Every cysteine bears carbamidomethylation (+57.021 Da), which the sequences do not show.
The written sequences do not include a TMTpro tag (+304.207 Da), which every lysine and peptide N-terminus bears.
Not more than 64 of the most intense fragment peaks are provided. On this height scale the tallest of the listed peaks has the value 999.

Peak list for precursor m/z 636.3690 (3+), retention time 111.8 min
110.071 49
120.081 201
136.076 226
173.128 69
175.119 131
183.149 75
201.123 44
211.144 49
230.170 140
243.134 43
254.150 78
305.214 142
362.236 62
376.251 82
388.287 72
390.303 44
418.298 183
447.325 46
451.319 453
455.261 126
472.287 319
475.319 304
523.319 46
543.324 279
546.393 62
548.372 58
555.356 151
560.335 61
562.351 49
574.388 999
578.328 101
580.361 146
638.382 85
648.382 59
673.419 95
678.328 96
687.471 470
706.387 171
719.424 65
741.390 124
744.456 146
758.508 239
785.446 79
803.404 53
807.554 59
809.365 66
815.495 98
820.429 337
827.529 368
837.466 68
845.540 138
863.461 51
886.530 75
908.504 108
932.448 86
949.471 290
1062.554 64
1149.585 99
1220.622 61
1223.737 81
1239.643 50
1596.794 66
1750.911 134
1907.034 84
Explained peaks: 175.119 = y1 +R; 472.287 = y4 +PLS; 543.324 = y5 +A; 706.387 = y6 +Y; 820.429 = y7 +N; 949.471 = y8 +E; 1062.554 = y9 +L; 1149.585 = y10 +S; 1220.622 = y11 +A; 362.236 = b1 +G; 475.319 = b2 +L; 574.388 = b3 +V; 687.471 = b4 +I; 758.508 = b5 +A; 845.540 = b6 +S; 455.261 = y4-NH3; 803.404 = y7-NH3; 932.448 = y8-NH3; 827.529 = b6-H2O; 447.325 = a2; 546.393 = a3; 173.128 = int. SL-CO; 183.149 = int. PL-CO; 201.123 = int. SL; 211.144 = int. PL; 243.134 = int. LE; 136.076 = Y immonium; 305.214 = whole tag
First choice: GLVIASLENYAPLSR
Certainty: firm
Competing matches: none
Mods: only the fixed ones | Chemical formula: C80[13C]7H144N20[15N]2O25 | Monoisotopic mass: 1906.0849 Da | Explained intensity: 60% | Protein's organism: Mus musculus | Stretches of unproven order: P12-S14

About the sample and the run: Sample: Mus musculus. Experimental condition: material: chondrocytes; extract: total protein (unenriched); fraction: 03. The proteins were cleaved with trypsin. Analysis was carried out on Orbitrap Fusion Lumos.